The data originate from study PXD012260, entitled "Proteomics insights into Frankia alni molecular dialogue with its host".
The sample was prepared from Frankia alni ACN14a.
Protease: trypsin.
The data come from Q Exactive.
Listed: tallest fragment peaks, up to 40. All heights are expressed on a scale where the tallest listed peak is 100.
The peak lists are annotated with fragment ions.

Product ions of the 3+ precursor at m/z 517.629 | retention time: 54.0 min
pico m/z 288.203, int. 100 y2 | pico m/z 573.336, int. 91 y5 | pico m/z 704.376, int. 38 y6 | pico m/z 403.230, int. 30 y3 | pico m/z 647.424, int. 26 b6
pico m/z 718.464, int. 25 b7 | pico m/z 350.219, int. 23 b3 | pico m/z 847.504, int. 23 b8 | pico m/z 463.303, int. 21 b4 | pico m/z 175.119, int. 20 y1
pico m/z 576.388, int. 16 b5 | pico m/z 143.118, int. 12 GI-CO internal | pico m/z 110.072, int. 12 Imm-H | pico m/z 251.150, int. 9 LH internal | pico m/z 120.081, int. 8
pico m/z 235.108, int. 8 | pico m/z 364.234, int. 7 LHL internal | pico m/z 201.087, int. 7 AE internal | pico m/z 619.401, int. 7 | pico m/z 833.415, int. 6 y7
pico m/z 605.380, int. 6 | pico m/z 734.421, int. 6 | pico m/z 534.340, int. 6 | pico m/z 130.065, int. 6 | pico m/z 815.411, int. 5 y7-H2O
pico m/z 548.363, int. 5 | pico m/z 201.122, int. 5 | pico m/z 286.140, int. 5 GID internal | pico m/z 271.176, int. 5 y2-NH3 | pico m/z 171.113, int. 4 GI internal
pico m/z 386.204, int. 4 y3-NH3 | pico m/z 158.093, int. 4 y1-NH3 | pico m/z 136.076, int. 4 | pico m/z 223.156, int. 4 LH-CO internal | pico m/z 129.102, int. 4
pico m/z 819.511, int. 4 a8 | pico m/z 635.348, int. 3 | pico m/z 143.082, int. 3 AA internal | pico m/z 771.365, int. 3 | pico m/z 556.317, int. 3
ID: VLHLLAAEMGIDLR (prob. 99%)
Formula: C69H119N19O19S
Calculated monoisotopic mass: 1549.8650 Da
Backbone bonds with an ion: 10 of 13
Neutral mass: 1549.865 Da
Order not shown by the fragments: V1-H3, G10-I11